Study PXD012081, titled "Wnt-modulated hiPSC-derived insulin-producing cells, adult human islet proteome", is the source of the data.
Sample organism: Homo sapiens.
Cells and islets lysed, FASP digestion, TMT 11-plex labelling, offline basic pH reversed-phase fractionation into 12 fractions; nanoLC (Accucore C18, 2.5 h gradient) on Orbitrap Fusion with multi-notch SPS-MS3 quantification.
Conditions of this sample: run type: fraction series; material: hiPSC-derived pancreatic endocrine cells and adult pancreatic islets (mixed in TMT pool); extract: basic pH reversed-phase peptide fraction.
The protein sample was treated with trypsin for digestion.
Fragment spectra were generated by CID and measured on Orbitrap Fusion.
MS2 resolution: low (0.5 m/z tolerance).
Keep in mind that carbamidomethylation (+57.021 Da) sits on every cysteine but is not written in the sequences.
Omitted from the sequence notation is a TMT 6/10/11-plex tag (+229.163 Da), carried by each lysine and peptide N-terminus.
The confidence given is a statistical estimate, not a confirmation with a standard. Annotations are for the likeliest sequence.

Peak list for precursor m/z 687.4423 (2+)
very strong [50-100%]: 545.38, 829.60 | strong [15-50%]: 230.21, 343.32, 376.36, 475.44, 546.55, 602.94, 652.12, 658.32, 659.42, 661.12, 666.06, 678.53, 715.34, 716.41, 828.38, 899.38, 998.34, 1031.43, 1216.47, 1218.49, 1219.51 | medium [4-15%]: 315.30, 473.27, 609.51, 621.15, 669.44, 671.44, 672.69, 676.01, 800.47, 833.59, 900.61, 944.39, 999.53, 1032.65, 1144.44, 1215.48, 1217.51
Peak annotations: 376.36 = y1, 475.44 = y2, 716.41 = y5, 829.60 = y6, 944.39 = y7, 473.27 = y7^2+, 1031.43 = y8, 343.32 = b1, 545.38 = b3, 658.32 = b4, 715.34 = b5, 828.38 = b6, 899.38 = b7, 998.34 = b8, 315.30 = a1, 800.47 = a6, 678.53 = prec-H2O^2+, 546.55 = b3 13C, 999.53 = b8 13C
Candidate: ISDLGLAVK [99%]
Elemental formula: C57[13C]8H114N12[15N]2O17 | Precursor error: +0.4 ppm | Matched intensity: 66% | Organism: Homo sapiens | Order not shown by the fragments: none